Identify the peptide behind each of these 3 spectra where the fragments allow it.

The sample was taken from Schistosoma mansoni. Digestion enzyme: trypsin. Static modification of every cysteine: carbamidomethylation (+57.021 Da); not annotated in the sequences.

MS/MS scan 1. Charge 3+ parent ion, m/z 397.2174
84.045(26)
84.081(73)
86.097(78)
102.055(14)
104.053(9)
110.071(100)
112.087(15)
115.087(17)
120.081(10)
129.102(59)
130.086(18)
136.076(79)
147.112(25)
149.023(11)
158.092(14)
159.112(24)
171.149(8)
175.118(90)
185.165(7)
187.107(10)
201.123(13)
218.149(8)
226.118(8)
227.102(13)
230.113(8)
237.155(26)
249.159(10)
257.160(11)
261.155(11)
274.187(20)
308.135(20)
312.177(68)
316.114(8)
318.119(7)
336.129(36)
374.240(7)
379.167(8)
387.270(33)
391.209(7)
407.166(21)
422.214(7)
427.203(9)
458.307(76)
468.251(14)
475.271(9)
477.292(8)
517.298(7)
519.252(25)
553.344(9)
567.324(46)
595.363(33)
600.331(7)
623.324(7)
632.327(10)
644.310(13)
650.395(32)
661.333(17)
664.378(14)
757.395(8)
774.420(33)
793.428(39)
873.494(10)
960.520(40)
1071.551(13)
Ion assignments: 110.071 = imm(H); 112.087 = imm(R-NH3); 158.092 = y1-NH3; 171.149 = a2; 175.118 = y1; 312.177 = y2; 427.203 = y3; 567.324 = b5; 623.324 = y5; 664.378 = b6
Candidate sequences:
#1 VVRPDPVDHR (confidence 0.80)
#2 anything else (confidence 0.20)
Probable co-eluting peptide: TQSVLGEGSRR (3+, m/z 397.21): 230.113 = b2; 475.271 = y4; 661.333 = y6; 774.420 = y7; 873.494 = y8; 960.520 = y9

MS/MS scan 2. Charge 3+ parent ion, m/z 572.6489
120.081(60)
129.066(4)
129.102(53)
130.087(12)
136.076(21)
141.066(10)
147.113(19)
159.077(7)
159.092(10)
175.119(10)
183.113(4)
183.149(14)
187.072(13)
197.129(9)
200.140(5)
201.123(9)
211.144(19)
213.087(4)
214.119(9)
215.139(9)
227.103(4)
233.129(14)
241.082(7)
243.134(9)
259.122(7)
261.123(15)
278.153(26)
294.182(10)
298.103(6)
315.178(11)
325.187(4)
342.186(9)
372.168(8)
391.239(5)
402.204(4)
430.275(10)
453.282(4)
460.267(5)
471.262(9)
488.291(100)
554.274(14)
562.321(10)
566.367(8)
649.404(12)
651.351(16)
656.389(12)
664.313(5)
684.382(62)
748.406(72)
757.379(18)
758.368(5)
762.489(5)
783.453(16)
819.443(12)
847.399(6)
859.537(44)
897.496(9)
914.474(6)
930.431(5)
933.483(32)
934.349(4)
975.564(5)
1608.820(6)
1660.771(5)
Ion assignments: 120.081 = b3-H2O++; 129.066 = AG internal; 129.102 = y1-H2O; 130.087 = y1-NH3; 136.076 = imm(Y); 147.113 = y1; 159.092 = imm(W); 183.113 = b2-NH3; 183.149 = PL-CO internal; 200.140 = b2; 211.144 = PL internal; 214.119 = VN internal; 261.123 = y2-NH3; 278.153 = y2; 342.186 = PLM internal; 372.168 = GWQ internal; 391.239 = y3; 471.262 = y4-NH3; 488.291 = y4; 554.274 = b5-NH3; 651.351 = y5; 656.389 = a6; 684.382 = b6; 748.406 = y6; 783.453 = b7; 819.443 = y7; 897.496 = b8; 933.483 = y8
Candidate sequences:
#1 KAGWQIVNAPYPLMK (confidence 0.99)

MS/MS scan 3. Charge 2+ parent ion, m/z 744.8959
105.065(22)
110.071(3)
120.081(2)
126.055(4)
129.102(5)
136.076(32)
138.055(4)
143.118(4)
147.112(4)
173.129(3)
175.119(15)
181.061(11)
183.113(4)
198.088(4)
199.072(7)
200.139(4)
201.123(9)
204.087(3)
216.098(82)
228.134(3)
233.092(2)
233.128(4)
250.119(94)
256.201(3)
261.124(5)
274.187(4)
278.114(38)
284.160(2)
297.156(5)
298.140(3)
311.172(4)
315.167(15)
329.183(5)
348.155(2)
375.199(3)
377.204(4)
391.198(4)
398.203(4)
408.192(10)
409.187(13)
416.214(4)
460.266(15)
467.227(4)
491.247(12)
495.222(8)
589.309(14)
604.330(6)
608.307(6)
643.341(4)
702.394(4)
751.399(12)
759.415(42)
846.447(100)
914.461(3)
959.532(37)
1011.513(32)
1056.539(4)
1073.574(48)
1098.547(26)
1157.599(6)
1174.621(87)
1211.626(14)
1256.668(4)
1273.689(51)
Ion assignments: 173.129 = VT-CO internal; 175.119 = y1; 183.113 = VT-H2O internal; 198.088 = b2-H2O; 199.072 = b2-NH3; 200.139 = QV-CO internal; 201.123 = VT internal; 216.098 = b2; 228.134 = QV internal; 274.187 = y2; 297.156 = b3-H2O; 298.140 = b3-NH3; 311.172 = QVT-H2O internal; 315.167 = b3; 329.183 = QVT internal; 398.203 = b4-H2O; 416.214 = b4; 460.266 = y3; 589.309 = y4; 643.341 = b6; 702.394 = y5; 759.415 = y6; 846.447 = y7; 959.532 = y8; 1011.513 = b10-H2O; 1056.539 = y9-NH3; 1073.574 = y9; 1157.599 = y10-NH3; 1174.621 = y10; 1256.668 = y11-NH3; 1273.689 = y11
Candidate sequences:
#1 SQVTNLSGIEWVR (confidence 0.99)